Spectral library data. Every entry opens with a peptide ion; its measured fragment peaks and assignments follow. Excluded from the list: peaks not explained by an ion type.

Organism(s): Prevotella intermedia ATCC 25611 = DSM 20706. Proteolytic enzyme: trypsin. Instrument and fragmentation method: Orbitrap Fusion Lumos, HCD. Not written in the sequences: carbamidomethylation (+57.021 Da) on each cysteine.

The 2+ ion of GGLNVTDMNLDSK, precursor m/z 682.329
923.412=100 = y8
228.134=44 = b3
822.365=32 = y7
349.171=25 = y3
342.177=24 = b4
234.144=23 = y2
1022.480=23 = y9
707.338=23 = y6
186.123=18 = internal-NV-CO
441.245=16 = b5
424.218=14 = b5-NH3
576.298=14 = y5
1136.523=14 = y10
413.250=13 = a5
214.118=11 = internal-NV
462.255=11 = y4
325.150=11 = b4-NH3
147.112=7 = y1
905.401=6 = y8-H2O
129.102=6 = y1-H2O
462.165=5 = internal-TDMN
1119.496=5 = y10-NH3
285.155=5 = internal-GLN
200.139=5 = a3
474.201=5 = internal-DMNL
361.118=5 = internal-DMN
525.266=4 = b6-NH3
314.182=4 = a4
Match probability: 99%

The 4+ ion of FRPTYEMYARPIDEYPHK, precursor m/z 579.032
694.851=100 = y11^2+
136.075=86 = imm Y
794.383=81 = b6
760.872=69 = y12^2+ isotope
760.370=58 = y12^2+
665.340=52 = b5
502.277=44 = b4
613.319=38 = y10^2+
381.224=34 = y3
237.123=30 = internal-TY-CO
825.394=30 = y13^2+ isotope
824.893=24 = y13^2+
397.695=21 = b6^2+
235.119=19 = internal-PH
925.422=17 = b7
815.885=17 = y13-H2O^2+
287.150=17 = b2-NH3
673.327=16 = y5
637.346=15 = a5
766.386=15 = a6
284.171=14 = y2
304.177=14 = b2
820.895=13 = b13^2+
686.346=13 = y11-H2O^2+ isotope
685.847=12 = y11-H2O^2+
129.102=11 = y1-H2O
885.419=11 = b14^2+
484.266=10 = b4-H2O
363.213=10 = y3-H2O
265.118=9 = internal-TY
120.080=8 = imm F
Match probability: 99%

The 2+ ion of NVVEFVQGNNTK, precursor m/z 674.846
186.123=100 = a2
214.118=79 = b2
1135.572=58 = y10
907.462=40 = y8
533.267=39 = y5
1036.506=38 = y9
661.325=35 = y6
313.187=31 = b3
760.393=26 = y7
644.300=18 = y6-NH3
442.230=11 = b4
229.118=11 = internal-VE
129.102=10 = y1-H2O
1019.480=10 = y9-NH3
1018.496=9 = y9-H2O
201.123=9 = internal-VE-CO
147.113=9 = y1
376.187=9 = internal-VEF
Match probability: 99%

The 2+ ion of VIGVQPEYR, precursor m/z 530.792
848.431=100 = y7
185.166=57 = a2
564.281=33 = y4
692.341=23 = y5
86.097=22 = imm L/I
270.183=18 = b3
213.161=16 = b2
129.103=9 = internal-GV-CO
338.184=8 = y2
341.257=6 = a4
791.411=6 = y6
675.315=6 = y5-NH3
961.515=5 = y8
175.120=5 = y1
547.256=4 = y4-NH3
674.330=4 = y5-H2O
101.071=4 = imm Q
285.158=3 = internal-GVQ
157.098=3 = internal-GV
337.669=3 = y5-H2O^2+
831.404=3 = y7-NH3
369.252=3 = b4
136.076=2 = imm Y
398.242=2 = internal-IGVQ
200.141=2 = internal-VQ-CO
228.135=1 = internal-VQ
467.225=1 = y3
Match probability: 99%